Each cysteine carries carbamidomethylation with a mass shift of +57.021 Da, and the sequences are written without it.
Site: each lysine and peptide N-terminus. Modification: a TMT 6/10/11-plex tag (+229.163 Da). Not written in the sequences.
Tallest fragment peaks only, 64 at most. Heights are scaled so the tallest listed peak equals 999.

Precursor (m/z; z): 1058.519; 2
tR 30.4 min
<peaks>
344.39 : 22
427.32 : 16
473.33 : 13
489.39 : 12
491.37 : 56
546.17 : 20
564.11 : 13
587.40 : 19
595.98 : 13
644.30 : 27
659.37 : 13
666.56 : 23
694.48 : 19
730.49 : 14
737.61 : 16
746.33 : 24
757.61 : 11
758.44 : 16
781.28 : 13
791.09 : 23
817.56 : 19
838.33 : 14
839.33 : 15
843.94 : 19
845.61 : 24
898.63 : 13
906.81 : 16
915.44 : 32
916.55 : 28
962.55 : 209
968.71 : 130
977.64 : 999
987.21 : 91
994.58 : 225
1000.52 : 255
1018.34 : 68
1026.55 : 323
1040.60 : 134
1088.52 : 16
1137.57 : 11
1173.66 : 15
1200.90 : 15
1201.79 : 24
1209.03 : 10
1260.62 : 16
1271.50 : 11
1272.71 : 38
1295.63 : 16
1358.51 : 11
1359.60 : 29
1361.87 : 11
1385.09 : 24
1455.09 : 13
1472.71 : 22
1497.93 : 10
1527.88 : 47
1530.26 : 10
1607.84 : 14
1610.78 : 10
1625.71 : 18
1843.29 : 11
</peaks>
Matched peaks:
y6+	644.30
y9+	915.44
b1+	344.39
b2+	491.37
b6+	845.61
b8+	987.21
b10+	1201.79
b11+	1272.71
b12+	1359.60
b13+	1472.71
y5-H3PO4+	489.39
y7-H3PO4+	659.37
y8-H3PO4+	746.33
y13-H3PO4+	1173.66
y14-H3PO4+	1260.62
y17-H3PO4+	1527.88
Peptide: NM(ox)PGLSAATLASLGGTS(ph)SR 45%; else NM(ox)PGLSAATLASLGGTSS(ph)R 40%; else NM(ox)PGLSAATLASLGGT(ph)SSR 15%
From protein: Leucine-rich repeat flightless-interacting protein 1 (LRRFIP1, Q32MZ4)
Taxon: Homo sapiens

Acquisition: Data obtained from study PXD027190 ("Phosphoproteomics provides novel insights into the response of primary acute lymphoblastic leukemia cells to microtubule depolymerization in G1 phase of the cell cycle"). The sample derives from Homo sapiens. Sample conditions: strain: ALL-5 primary acute lymphoblastic leukemia cells; material: cells (G1 phase, elutriated); health: acute lymphoblastic leukemia; medium: Iscove's Modified Dulbecco's Medium with supplements; extract: phosphopeptide enriched (TiO2 and Fe-NTA). Digestion: trypsin. The spectra were recorded on Orbitrap Fusion Lumos. The fragment scans are low resolution (about ±0.5 m/z).